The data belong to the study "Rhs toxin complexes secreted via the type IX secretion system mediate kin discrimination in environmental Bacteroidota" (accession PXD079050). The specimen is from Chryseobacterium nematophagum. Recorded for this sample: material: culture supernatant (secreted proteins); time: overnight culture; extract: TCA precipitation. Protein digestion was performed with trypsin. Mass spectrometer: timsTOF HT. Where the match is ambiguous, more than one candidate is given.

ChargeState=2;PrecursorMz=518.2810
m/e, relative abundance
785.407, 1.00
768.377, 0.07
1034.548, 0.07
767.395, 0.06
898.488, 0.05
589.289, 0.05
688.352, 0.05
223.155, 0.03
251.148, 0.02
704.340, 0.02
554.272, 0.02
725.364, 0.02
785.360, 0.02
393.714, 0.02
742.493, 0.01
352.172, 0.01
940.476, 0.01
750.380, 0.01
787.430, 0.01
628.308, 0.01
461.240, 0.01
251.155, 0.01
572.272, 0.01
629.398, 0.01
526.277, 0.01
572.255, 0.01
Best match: HLPVGYHGR
Confidence: near certain, 99%
Mods: none | Monoisotopic mass: 1034.5410 Da | Intensity explained: 80% | Species: Chryseobacterium nematophagum | Precursor neutral mass: 1034.547 Da | Order not shown by the fragments: G5-R9
Fragment ions: 223.155 = a2, 251.148 = b2, 352.172 = y3-NH3, 554.272 = internal PVGYH, 572.255 = y5-NH3, 589.289 = y5, 688.352 = y6, 768.377 = y7-NH3, 785.407 = y7, 898.488 = y8